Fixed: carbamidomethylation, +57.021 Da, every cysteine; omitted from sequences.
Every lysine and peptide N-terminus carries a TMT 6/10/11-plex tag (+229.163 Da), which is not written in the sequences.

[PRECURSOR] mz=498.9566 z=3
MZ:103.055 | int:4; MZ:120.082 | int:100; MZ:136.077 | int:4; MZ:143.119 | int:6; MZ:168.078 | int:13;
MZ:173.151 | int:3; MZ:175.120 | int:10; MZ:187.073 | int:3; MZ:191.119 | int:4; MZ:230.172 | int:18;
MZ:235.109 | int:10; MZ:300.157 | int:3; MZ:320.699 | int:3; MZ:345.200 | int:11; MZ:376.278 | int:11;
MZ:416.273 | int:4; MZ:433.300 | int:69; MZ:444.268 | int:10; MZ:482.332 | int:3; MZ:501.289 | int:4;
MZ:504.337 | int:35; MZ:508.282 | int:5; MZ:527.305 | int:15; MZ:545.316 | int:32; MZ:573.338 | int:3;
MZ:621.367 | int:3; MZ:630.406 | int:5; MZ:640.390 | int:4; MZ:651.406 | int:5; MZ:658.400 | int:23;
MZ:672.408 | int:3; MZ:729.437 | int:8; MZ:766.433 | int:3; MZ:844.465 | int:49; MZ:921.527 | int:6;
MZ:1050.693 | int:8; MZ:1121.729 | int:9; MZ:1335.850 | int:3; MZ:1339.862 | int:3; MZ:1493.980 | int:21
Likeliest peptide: DVTLADFAGK
Probability: 99%
Alternatives: n/a
PTMs: only the fixed ones
Monoisotopic mass: 1493.8495 Da
Share of listed intensity explained: 76%
Bonds covered: 9 of 9
Protein match: Thiol peroxidase (tpx, Q0K6X1)
Residues: 36-45
Organism: Cupriavidus necator
Ion assignments:
ion	m/z
immonium F	120.082
int. AD	187.073
cleaved tag	230.172
int. LAD	300.157
b1	345.200
y1	376.278
a2	416.273
y2	433.300
b2	444.268
y3	504.337
b3-H2O	527.305
b3	545.316
a4	630.406
b4-H2O	640.390
y4	651.406
b4	658.400
b5	729.437
y5	766.433
b6	844.465

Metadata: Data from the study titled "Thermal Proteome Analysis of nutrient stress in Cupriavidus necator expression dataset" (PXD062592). Source species: Cupriavidus necator H16. The sample: strain: H16; material: cells. The digesting enzyme was trypsin. Instrument | Q Exactive. Peaks come from MaxQuant's processed lists, in which most multiply charged fragments are given as 1+.